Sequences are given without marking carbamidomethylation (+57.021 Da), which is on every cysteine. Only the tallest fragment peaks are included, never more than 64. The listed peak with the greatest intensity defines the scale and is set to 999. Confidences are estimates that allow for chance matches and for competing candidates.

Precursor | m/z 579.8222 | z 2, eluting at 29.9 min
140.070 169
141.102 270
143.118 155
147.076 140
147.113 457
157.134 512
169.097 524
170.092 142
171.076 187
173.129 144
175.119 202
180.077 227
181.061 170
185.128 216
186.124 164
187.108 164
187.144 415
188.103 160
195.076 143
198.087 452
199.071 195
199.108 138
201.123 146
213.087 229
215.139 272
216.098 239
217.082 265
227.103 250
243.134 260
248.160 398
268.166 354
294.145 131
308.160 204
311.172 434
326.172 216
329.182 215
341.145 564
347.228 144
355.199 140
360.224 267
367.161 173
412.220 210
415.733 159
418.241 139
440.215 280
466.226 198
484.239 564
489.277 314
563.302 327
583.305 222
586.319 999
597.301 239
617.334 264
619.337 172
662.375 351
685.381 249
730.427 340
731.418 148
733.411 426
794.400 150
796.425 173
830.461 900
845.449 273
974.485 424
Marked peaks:
mz,ion
147.113,y1 +K
248.160,y2 +T
347.228,y3 +V
563.302,y5 +SE
662.375,y6 +V
733.411,y7 +A
830.461,y8 +P
415.733,y8^2+
216.098,b2 +QS
329.182,b3 +L
198.087,b2-H2O
199.071,b2-NH3
311.172,b3-H2O
794.400,b8-H2O
188.103,a2
268.166,internal-PAV
355.199,internal-PAVS
484.239,internal-PAVSE
583.305,internal-PAVSEV
Candidate: QSLPAVSEVTK (very high, 99%)
PTMs: none
Monoisotopic mass: 1157.6292 Da
Precursor mass error: +0.6 ppm
Bond coverage: 8 of 10
From protein: Protein disulfide-isomerase (MMYC01_208773, A0A175VSH5)
Protein positions: 125-135
Neutral mass: 1157.630 Da

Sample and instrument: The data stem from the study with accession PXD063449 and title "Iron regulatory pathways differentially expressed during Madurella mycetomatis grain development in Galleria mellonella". Material from Madurella mycetomatis was analysed. Experimental condition: strain: MM55; material: mycelia; treatment: iron limitation; time: 7 days; medium: iron-deplete yeast nitrogen base with glucose and glutamine, pH 6.5; extract: SDS lysate, FASP tryptic digest. Protease for the digest: trypsin. Instrument used: Q Exactive. Fragmentation used: HCD.